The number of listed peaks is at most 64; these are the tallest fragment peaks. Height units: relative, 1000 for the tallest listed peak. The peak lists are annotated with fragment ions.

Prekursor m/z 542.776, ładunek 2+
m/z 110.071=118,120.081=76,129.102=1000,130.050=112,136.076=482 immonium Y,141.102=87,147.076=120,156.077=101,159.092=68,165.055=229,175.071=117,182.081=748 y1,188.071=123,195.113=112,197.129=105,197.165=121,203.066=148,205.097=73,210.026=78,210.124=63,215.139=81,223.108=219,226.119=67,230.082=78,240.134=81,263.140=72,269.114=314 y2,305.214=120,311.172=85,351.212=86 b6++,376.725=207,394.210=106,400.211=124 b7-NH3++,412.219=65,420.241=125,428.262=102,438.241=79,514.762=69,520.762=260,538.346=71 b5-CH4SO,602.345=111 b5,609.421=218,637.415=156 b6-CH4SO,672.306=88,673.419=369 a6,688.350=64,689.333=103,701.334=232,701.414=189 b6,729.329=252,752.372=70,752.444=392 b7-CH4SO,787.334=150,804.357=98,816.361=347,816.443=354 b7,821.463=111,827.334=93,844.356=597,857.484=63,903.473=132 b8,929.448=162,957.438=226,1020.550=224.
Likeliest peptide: KRM(ox)LGVDSY
Estimated confidence: near certain
Not ruled out: none
Molecular formula: C46H77N13O15S; Calculated mass: 1083.5383 Da; Explained intensity: 31%; Bonds covered: 4 of 8; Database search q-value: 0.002; Protein: Innexin-12 (inx-12, O01634); Observed mass: 1083.537 Da; Residues the ladder does not order: K1-G5

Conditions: The sample was obtained from Caenorhabditis elegans. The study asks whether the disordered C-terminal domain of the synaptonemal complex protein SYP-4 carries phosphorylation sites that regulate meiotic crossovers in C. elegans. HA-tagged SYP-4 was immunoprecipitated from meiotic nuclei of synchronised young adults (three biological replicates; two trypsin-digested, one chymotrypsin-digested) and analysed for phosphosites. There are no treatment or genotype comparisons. Sample conditions: strain: syp-4::ha(ie29); gfp::cosa-1(meIs8); genotype: HA-tagged SYP-4, GFP-tagged COSA-1; material: meiotic nuclei from germline; time: young adult (48 hours after L1); medium: peptone-enriched nematode growth medium with E. coli OP50; treatment: bait: anti-HA antibody (SYP-4::HA); extract: anti-HA immunoprecipitation, in-gel digestion. The enzyme used for digestion was chymotrypsin.